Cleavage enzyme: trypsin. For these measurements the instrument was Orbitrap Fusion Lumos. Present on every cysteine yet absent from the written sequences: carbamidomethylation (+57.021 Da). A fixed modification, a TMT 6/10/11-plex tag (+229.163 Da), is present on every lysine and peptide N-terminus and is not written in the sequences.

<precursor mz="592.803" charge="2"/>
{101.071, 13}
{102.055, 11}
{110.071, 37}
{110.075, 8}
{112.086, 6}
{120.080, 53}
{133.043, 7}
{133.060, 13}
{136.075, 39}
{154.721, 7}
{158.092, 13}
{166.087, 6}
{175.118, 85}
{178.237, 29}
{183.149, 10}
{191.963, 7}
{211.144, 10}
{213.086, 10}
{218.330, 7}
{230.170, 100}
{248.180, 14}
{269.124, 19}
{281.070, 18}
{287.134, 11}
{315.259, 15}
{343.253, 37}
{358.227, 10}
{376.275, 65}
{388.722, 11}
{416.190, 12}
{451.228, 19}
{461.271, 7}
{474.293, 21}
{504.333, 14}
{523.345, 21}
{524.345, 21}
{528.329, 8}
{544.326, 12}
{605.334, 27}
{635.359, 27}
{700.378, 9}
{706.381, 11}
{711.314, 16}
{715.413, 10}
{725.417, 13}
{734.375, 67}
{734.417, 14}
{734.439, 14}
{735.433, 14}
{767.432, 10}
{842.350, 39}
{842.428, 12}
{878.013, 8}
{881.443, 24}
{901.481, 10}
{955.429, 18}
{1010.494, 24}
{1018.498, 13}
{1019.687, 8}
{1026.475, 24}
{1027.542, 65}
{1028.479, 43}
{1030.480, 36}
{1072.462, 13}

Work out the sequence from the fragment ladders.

In neutral form, the 2+ precursor at m/z 592.803 has a mass of 1183.591 Da.

The y ladder begins at 19.018 (water plus a proton) and is read from the C-terminus:
y1 175.118: +156.100 = R
y3 451.228: +276.110 = tentatively E + F, order unknown
y5 711.314: +260.086 = tentatively E + M, order unknown
y6 842.350: +131.036 = M
From: last y ion; to: whole peptide (MH+); difference: 342.25 = L/I with the terminal +229.16

b series, N-terminal residue first, counted from a proton (1.007):
b1 343.253: +342.246 = L/I with the terminal +229.16
b2 474.293: +131.040 = M
b3 605.334: +131.041 = M
b4 734.375: +129.041 = E
b5 881.443: +147.068 = F
b6 1010.494: +129.051 = E
Whole peptide (MH+, less water) minus the last b ion: 156.09 = R

The peptide in the match is IMMEFER, at 1183.593 Da by calculation. The mass differences alone cannot distinguish L from I.

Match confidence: near certain, 99%
Fragment assignments: 102.055 -> imm E; 112.086 -> imm R-NH3; 120.080 -> imm F; 158.092 -> y1-NH3; 175.118 -> y1; 230.170 -> whole tag; 287.134 -> y2-NH3; 315.259 -> a1; 343.253 -> b1; 451.228 -> y3; 474.293 -> b2; 605.334 -> b3; 706.381 -> a4; 711.314 -> y5; 734.375 -> b4; 842.350 -> y6; 881.443 -> b5; 1010.494 -> b6